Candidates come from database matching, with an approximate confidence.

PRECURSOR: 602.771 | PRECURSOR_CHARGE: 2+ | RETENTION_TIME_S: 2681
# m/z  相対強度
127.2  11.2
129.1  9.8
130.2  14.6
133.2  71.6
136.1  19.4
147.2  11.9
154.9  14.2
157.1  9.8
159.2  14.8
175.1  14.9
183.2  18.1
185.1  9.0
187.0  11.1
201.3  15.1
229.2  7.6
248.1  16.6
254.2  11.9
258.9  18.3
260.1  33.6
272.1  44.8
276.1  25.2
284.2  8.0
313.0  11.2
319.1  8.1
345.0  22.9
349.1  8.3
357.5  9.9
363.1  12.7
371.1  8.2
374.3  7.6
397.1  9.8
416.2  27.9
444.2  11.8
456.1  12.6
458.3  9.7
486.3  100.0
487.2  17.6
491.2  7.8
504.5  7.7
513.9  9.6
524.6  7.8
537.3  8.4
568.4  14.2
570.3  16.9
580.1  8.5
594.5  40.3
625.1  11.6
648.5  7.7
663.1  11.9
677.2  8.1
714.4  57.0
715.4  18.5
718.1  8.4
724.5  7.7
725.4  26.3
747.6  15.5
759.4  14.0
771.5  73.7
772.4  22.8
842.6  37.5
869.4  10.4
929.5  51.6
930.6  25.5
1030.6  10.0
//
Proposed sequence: DC(cam)SAGPMPEIK - confident, 99%
PTMs: carbamidomethylation on C2 | Formula: C49H81N13O18S2 | Theoretical neutral mass: 1203.5264 Da | Share of listed intensity explained: 47% | Bonds covered: 7 of 10 | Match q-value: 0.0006 | Observed mass: 1203.527 Da | Order not fixed by the main ion series: D1-C2, P6-M7, P8-E9
Annotated peaks:
  486.3 y4
  771.5 y7
  714.4 y6
  929.5 y9
  842.6 y8
  260.1 y2
  416.2 b4-H2O
  930.6 y9 isotope
  276.1 b2
  345.0 b3-H2O
  772.4 y7 isotope
  715.4 y6 isotope
  487.2 y4 isotope
  248.1 a2
  363.1 b3
  147.2 y1
  129.1 y1-H2O
  491.2 b5

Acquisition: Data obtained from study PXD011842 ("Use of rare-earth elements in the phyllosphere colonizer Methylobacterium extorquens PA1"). Source organism: Methylorubrum extorquens PA1. Sample details: strain: PA1; material: bacterial cells. Digestion of the proteins employed trypsin. For these measurements the instrument was Orbitrap Fusion and fragmentation was done by HCD. Low-resolution MS/MS; allow 0.5 m/z on fragment masses.